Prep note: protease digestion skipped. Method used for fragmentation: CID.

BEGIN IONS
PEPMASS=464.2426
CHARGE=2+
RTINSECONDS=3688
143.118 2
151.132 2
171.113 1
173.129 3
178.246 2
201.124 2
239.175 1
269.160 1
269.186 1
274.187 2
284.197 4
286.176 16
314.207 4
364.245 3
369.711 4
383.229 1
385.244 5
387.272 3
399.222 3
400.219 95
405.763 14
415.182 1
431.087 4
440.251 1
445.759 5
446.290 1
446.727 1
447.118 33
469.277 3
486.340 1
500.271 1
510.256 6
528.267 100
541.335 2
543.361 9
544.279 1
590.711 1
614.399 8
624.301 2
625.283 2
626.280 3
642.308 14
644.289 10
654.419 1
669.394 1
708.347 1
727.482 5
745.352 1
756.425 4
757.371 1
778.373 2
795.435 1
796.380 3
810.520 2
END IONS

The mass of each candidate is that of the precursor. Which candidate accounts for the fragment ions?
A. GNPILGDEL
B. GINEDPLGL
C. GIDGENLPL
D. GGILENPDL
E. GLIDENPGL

GLIDENPGL, choice E.

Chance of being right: 99%
Matched peaks: a2 (143.12) | b2 (171.11) | b3 (284.20) | y3 (286.18) | b4 (399.22) | y4 (400.22) | a5 (500.27) | b5-H2O (510.26) | b5 (528.27) | b6-H2O (624.30) | b6-NH3 (625.28) | y6-H2O (626.28) | b6 (642.31) | y6 (644.29) | y7 (757.37) | b8-H2O (778.37) | b8 (796.38)
Likely also present: SLIAGVIRV/2 at m/z 464.30, with b2 (201.12) | y2 (274.19) | b3 (314.21) | b4 (385.24) | y3 (387.27) | y4 (486.34) | b6 (541.34) | y5 (543.36) | y6 (614.40) | b7 (654.42) | y7 (727.48) | b8 (810.52)